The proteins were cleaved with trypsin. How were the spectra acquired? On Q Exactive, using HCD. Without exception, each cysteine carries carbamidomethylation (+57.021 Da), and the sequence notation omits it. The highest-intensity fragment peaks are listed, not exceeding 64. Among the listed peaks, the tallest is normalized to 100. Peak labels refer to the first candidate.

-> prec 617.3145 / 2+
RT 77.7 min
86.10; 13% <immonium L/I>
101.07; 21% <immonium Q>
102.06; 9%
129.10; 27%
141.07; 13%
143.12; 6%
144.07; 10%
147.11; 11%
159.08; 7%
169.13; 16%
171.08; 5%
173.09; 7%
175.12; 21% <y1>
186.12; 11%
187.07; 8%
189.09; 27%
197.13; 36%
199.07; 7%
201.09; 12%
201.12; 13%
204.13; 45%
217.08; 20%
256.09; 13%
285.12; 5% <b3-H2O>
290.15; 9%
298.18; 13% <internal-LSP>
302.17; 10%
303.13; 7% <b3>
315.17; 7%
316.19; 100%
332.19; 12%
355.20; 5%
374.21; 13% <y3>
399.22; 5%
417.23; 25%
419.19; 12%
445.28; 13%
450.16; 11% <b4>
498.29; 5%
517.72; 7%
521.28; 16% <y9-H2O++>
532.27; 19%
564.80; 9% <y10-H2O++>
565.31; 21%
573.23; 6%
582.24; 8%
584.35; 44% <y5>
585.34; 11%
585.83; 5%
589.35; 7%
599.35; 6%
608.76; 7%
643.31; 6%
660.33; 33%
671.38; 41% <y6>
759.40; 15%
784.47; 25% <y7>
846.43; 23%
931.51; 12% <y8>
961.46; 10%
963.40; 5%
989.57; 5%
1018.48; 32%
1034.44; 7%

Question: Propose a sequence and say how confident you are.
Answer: SSQM[+15.9949]LSPIAQR (0.90)

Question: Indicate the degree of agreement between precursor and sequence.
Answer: The theoretical value, m/z 617.3164, yields a relative error of -3.1 ppm.

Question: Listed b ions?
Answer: b3 and b4.

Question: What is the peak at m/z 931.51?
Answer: Peak m/z 931.51 -> y8: the last 8 residues (MLSPIAQR), charge 1+.

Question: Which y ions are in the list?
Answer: y1, y3, y5, y6, y7 and y8.